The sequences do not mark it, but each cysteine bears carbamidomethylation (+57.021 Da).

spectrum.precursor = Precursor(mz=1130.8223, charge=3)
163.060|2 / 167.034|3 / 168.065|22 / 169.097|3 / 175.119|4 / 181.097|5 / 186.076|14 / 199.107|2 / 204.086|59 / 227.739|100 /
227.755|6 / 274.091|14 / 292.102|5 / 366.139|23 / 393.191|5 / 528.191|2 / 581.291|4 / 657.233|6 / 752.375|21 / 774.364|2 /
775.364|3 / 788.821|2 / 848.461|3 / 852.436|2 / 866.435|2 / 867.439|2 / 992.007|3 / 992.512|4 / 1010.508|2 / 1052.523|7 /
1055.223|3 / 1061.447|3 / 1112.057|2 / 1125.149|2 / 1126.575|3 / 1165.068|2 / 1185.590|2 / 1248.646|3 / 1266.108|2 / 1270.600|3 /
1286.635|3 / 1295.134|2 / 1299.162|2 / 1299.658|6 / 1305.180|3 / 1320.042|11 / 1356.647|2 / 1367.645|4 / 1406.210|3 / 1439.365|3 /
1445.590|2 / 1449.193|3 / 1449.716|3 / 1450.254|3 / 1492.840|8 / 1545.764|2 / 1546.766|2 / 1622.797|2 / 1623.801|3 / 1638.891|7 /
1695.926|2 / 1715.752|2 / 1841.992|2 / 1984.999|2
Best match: MASQSLMCGHQDVMVAGGMESMSNVPYVMSR
Estimated probability: 0.90
Theoretical neutral mass: 3389.4463 Da; Error: -0.4 ppm; Intensity explained: 14%; Bond coverage: 8 of 30; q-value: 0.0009; Observed mass: 3389.445 Da; Residues whose order the peaks leave open: M1-V13, A16-E20, S21-M22, S23-V25, P26-V28, M29-S30
Ions assigned:
175.119 → y1
393.191 → y3
752.375 → y6
1052.523 → y9
1270.600 → y11
1715.752 → y16
1445.590 → b13
788.821 → b14(2+)
1320.042 → b25(2+)
1125.149 → p-NH3(3+)

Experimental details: Enzymatic digestion was performed using trypsin. Fragmentation was done with HCD.